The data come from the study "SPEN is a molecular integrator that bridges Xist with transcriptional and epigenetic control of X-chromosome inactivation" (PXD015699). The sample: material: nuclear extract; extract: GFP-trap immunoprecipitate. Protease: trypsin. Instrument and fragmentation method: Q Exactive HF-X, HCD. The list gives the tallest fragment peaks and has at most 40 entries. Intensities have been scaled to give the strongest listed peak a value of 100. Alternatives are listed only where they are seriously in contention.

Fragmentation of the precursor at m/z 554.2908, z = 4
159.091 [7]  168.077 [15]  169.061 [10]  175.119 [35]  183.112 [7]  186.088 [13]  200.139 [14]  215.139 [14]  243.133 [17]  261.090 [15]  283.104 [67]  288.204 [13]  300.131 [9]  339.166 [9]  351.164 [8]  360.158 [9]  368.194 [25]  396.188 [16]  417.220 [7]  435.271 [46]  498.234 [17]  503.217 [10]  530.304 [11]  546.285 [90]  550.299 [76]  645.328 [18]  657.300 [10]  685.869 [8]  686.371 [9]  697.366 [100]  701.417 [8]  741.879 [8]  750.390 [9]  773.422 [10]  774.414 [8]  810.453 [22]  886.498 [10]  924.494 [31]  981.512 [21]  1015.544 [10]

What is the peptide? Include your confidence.
#1 LEMEVLENLQELKDLNQR [0.99]

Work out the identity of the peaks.
175.119 y1, 215.139 a2, 243.133 b2, 360.158 int. MEV, 417.220 y3, 503.217 b4, 530.304 y4, 645.328 y5, 685.869 y11(2+), 686.371 y11(2+) iso1, 697.366 b6-H2O, 741.879 y12-NH3(2+), 750.390 y12(2+), 773.422 y6, 886.498 y7, 1015.544 y8

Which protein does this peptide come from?
Splicing factor YJU2 (Yju2, Q9D6J3), residues 146 to 163.

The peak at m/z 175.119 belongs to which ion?
m/z 175.119 is y1: the last residue (R), charge 1+.

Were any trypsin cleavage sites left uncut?
Yes; the enzyme missed 1, after K13.